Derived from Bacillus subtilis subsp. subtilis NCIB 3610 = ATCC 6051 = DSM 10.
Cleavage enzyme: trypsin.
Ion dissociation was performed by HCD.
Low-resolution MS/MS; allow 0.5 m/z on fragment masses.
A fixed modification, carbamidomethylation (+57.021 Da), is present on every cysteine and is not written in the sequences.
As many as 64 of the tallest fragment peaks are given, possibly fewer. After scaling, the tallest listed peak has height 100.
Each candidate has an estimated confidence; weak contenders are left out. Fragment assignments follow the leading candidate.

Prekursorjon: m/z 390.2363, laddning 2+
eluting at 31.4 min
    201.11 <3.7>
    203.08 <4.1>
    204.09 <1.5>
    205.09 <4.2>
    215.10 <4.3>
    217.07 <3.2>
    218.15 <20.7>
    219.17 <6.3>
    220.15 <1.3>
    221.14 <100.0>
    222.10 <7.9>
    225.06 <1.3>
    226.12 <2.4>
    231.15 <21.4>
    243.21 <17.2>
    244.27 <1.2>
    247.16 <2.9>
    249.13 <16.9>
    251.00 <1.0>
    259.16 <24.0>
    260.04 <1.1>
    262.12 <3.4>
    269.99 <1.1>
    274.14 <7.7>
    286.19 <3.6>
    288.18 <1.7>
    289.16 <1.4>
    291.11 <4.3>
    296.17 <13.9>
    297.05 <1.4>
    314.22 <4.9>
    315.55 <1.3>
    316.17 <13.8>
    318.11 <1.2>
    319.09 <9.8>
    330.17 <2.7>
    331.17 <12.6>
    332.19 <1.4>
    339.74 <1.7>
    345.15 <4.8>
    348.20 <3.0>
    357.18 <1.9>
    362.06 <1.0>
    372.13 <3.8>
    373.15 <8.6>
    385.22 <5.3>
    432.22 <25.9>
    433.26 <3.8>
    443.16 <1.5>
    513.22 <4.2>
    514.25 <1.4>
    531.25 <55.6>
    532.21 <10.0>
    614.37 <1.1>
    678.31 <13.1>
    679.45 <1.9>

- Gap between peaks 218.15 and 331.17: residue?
  Difference 113.02, in line with leucine or isoleucine (L/I) (residue mass 113.08).

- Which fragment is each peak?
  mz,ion
221.14,a2
531.25,y5
432.22,y4
231.15,b2-18
218.15,y2
249.13,b2
678.31,y6
331.17,y3
532.21,y5 iso1
314.22,y3-17
513.22,y5-18
433.26,y4 iso1
201.11,y2-17
348.20,b3
330.17,b3-18
679.45,y6 iso1

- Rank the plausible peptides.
  TFVTLAK, firm, 99%